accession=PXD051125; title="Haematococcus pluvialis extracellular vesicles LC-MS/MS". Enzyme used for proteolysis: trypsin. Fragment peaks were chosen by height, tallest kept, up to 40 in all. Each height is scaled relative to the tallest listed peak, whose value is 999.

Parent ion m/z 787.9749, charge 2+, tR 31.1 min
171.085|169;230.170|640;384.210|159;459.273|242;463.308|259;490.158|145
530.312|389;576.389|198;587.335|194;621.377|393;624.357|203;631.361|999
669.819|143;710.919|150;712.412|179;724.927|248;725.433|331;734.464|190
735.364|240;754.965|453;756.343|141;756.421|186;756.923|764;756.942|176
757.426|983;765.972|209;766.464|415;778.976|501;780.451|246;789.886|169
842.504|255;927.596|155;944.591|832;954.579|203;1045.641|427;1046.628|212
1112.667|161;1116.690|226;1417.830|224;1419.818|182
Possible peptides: {"(+229.16)-TQATPLLSASK(+229.16)": "99%"}
Theoretical neutral mass: 1573.9445 Da; Share of listed intensity explained: 43%; Backbone bonds with an ion: 6 of 10; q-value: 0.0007; Precursor neutral mass: 1573.935 Da
Ions assigned: y2 (463.308), y4 (621.377), y5 (734.464), y7 (944.591), y8 (1045.641), y9 (1116.690), b2 (459.273), b3 (530.312), b4 (631.361), b7 (954.579), b9 (1112.667), prec-H2O²⁺ (778.976), intact tag (230.170)